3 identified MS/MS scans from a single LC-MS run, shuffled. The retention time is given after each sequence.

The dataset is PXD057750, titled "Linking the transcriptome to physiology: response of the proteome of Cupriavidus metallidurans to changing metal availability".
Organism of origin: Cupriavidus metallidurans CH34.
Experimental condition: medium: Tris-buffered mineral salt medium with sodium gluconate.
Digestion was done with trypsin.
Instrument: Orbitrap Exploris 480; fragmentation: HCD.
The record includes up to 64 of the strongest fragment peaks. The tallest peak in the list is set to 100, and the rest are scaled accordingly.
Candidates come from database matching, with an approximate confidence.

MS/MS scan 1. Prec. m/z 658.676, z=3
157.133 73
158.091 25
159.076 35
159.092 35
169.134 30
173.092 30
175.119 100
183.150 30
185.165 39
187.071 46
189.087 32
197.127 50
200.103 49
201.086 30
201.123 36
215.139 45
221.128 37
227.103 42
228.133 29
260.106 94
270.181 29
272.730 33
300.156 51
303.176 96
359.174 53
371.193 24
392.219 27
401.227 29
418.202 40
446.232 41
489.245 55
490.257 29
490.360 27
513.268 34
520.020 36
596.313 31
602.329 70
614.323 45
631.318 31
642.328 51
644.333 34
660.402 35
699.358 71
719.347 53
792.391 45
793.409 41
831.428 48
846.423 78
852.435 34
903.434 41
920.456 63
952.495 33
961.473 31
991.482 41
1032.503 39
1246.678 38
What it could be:
* MQVITAPELAQW[+3.9949]LADAGR, probability 90%
Marked peaks: 175.119 [y1], 303.176 [y3], 418.202 [y4], 489.245 [y5], 602.329 [y6], 792.391 [y7], 920.456 [y8], 991.482 [y9], 260.106 [b2], 359.174 [b3], 644.333 [b6], 158.091 [y1-NH3], 903.434 [y8-NH3], 852.435 [b8-H2O], 300.156 [internal LAD], 371.193 [internal LADA], 159.092 [imm. W]
RT (min): 151.8

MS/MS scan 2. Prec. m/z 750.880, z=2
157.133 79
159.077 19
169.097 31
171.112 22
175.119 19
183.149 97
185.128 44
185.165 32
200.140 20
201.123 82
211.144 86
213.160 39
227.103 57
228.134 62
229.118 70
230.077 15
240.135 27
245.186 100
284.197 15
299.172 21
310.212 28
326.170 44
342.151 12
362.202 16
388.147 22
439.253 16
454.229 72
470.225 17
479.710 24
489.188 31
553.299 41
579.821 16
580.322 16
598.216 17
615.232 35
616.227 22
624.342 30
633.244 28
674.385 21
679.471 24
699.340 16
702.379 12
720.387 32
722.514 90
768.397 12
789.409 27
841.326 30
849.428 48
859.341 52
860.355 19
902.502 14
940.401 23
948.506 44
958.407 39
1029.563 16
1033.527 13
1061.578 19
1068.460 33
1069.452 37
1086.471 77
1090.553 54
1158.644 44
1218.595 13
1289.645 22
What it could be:
* GTNDTGSPEVQVALL, probability 99%
Marked peaks: 245.186 [y2], 159.077 [b2], 388.147 [b4], 489.188 [b5], 633.244 [b7], 859.341 [b9], 958.407 [b10], 1086.471 [b11], 615.232 [b7-H2O], 616.227 [b7-NH3], 841.326 [b9-H2O], 940.401 [b10-H2O], 1068.460 [b11-H2O], 1069.452 [b11-NH3], 284.197 [internal VAL], 299.172 [internal QVA], 326.170 [internal PEV], 454.229 [internal PEVQ], 553.299 [internal PEVQV]
RT (min): 104.3

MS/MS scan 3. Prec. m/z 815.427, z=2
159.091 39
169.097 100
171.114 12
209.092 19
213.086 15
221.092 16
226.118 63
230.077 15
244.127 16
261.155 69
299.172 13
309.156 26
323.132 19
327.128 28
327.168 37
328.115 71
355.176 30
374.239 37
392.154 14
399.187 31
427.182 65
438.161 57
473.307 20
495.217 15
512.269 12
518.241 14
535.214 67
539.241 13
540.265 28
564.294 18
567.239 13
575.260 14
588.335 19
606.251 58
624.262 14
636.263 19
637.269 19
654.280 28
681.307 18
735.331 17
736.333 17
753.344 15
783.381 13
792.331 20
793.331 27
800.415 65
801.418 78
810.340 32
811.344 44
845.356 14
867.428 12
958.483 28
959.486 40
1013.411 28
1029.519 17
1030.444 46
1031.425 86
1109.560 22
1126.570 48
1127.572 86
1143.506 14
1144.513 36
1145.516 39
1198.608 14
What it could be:
* YGLVAPAGTPDDVINK, probability 99%
Marked peaks: 261.155 [y2], 374.239 [y3], 473.307 [y4], 588.335 [y5], 800.415 [y7], 958.483 [y9], 1029.519 [y10], 1126.570 [y11], 221.092 [b2], 244.127 [y2-NH3], 783.381 [y7-NH3]
RT (min): 117.6